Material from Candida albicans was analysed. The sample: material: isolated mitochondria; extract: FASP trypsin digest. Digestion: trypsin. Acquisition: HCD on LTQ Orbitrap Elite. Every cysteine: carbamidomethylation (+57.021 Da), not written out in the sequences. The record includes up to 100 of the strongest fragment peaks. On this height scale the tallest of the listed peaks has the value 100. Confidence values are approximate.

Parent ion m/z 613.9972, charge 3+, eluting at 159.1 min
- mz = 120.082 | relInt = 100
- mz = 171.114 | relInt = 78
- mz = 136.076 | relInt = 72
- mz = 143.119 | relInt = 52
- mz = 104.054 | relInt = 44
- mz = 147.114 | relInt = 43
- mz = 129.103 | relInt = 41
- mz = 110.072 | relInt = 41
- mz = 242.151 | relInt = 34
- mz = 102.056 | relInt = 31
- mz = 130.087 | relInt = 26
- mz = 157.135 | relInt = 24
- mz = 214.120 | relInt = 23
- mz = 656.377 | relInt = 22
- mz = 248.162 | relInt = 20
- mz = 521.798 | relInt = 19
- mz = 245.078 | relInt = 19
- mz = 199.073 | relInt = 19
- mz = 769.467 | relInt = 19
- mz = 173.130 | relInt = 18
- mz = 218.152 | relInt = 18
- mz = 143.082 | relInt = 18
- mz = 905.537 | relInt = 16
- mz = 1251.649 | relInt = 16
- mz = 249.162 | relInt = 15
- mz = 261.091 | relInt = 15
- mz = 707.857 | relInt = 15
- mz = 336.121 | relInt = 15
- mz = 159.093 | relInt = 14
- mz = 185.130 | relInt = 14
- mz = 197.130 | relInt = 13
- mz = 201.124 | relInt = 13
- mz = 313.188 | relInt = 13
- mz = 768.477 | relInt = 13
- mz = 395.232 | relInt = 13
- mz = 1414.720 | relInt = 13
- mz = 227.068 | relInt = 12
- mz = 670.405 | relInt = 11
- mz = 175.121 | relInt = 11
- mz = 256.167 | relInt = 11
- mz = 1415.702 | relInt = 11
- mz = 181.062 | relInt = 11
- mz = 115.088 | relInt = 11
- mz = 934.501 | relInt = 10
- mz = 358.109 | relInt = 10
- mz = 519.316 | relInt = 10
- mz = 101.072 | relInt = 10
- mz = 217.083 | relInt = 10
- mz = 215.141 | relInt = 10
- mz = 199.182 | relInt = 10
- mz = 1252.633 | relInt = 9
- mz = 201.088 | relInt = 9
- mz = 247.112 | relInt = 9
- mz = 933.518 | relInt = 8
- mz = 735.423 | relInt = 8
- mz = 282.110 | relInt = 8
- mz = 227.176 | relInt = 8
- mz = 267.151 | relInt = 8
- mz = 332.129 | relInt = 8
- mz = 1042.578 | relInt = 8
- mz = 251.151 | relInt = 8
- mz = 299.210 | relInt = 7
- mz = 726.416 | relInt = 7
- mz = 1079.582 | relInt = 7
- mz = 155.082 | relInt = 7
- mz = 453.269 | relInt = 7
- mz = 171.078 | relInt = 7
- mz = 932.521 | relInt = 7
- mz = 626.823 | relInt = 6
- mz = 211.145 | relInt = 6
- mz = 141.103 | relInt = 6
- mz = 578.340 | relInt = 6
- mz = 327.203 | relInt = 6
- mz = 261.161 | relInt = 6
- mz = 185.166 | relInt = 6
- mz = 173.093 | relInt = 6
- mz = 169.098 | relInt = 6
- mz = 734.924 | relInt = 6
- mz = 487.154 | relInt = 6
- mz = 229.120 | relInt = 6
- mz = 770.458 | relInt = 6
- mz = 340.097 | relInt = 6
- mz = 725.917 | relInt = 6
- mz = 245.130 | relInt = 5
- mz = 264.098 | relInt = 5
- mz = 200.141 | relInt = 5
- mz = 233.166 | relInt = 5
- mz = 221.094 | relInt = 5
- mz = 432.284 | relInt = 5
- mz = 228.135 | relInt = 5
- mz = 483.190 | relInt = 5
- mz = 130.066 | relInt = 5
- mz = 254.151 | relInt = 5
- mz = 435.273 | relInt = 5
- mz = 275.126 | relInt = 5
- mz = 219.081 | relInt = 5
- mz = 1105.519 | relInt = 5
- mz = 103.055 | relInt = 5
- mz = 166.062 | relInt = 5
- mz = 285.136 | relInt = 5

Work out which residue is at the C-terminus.
Lysine, written K.

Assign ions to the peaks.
{"y1 +K": 147.11, "y2 +A": 218.15, "y4 +TI": 432.28, "y5 +S": 519.32, "y6 +H": 656.38, "y7 +L": 769.47, "y8 +Y": 932.52, "y11 +GDF": 1251.65, "y12 +Y": 1414.72, "y12++": 707.86, "b2 +VA": 171.11, "b3 +A": 242.15, "b4 +A": 313.19, "y1-H2O": 129.10, "y1-NH3": 130.09, "y2-H2O": 200.14, "y2-NH3": 201.12, "a2": 143.12, "internal AA-CO": 115.09, "internal AA": 143.08, "internal AI-CO": 157.14, "internal AI": 185.13, "internal TI-H2O": 197.13, "internal AAA": 214.12, "internal TI": 215.14, "internal YG": 221.09, "internal LH": 251.15, "internal AAI": 256.17, "internal AAAI": 327.20, "internal YGD": 336.12, "internal YGDF": 483.19, "H immonium": 110.07, "F immonium": 120.08, "Y immonium": 136.08}

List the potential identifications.
- VAAAIYGDFYLHSTIAK	99%

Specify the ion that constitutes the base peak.
The m/z 120.082 peak is F immonium, meaning the immonium ion of phenylalanine.

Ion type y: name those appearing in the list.
y1, y2, y4, y5, y6, y7, y8, y11 and y12.